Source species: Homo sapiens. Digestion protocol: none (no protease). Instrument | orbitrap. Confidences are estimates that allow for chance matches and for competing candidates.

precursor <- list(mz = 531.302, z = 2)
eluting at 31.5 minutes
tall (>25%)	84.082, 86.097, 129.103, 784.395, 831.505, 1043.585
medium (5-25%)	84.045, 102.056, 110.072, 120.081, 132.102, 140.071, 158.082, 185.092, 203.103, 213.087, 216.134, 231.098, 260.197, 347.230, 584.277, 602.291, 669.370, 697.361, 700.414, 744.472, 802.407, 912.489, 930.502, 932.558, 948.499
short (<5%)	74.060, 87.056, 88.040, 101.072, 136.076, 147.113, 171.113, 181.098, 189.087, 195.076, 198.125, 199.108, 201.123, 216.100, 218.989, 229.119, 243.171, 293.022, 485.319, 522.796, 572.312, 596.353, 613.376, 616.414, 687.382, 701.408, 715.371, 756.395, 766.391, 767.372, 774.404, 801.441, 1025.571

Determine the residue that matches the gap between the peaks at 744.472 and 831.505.
Difference 87.033, in line with serine (S) (residue mass 87.032).

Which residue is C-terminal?
Leucine or isoleucine, L/I.

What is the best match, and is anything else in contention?
ETSQRISKL, probability 99%

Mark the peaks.
74.060: imm T | 84.045: imm E-H2O | 84.082: imm K-NH3 | 86.097: imm L/I | 101.072: imm Q | 102.056: a1 | 132.102: y1 | 189.087: int TS | 198.125: int SK-H2O | 201.123: int IS | 203.103: a2 | 213.087: b2-H2O | 216.100: int SQ | 216.134: int SK | 231.098: b2 | 243.171: y2-NH3 | 260.197: y2 | 347.230: y3 | 485.319: int RISK | 584.277: b5-H2O | 602.291: b5 | 616.414: y5 | 687.382: a6 | 697.361: b6-H2O | 715.371: b6 | 744.472: y6 | 784.395: b7-H2O | 802.407: b7 | 831.505: y7 | 912.489: b8-H2O | 930.502: b8 | 932.558: y8

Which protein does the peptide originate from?
Centromere protein F (CENPF, P49454), residues 880 to 888.